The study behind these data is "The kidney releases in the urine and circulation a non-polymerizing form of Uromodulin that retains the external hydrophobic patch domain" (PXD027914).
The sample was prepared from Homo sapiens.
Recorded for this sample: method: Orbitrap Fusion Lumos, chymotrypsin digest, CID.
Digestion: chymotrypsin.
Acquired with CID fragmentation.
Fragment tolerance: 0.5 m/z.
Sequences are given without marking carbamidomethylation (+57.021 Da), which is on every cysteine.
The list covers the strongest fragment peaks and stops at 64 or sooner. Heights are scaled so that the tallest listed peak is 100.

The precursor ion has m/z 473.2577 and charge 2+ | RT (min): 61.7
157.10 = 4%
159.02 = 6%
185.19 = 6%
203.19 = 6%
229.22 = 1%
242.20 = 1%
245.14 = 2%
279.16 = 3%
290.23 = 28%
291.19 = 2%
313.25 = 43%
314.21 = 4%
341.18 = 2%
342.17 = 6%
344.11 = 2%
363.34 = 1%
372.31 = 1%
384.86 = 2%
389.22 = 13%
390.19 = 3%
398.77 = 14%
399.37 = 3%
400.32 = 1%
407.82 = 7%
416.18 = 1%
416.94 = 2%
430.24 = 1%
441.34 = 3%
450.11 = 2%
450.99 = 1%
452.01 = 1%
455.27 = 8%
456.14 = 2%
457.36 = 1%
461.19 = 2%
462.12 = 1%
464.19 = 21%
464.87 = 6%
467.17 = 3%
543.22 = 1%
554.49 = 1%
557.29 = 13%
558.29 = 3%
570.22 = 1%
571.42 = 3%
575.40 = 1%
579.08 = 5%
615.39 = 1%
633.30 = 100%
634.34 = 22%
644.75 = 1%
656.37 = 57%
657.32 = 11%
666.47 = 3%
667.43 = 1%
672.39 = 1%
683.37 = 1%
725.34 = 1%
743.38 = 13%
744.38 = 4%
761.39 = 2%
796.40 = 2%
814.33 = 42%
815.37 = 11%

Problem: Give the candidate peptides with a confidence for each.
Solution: ALQPM[+15.9949]VSAL
Confidence: 95%

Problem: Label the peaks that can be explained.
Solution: 157.10 [a(2)] | 203.19 [y(2)] | 290.23 [y(3)] | 313.25 [b(3)] | 389.22 [y(4)] | 390.19 [y(4) iso1] | 464.19 [p-H2O^2] | 557.29 [b(5)] | 558.29 [b(5) iso1] | 633.30 [y(6)] | 634.34 [y(6) iso1] | 656.37 [b(6)] | 657.32 [b(6) iso1] | 743.38 [b(7)] | 814.33 [b(8)] | 815.37 [b(8) iso1]

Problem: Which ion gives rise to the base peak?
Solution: m/z 633.30 is labelled y(6), which refers to the last 6 residues (PMVSAL), charge 1+.

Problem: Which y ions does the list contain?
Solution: y2, y3, y4 and y6.

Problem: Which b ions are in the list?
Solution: b3, b5, b6, b7 and b8.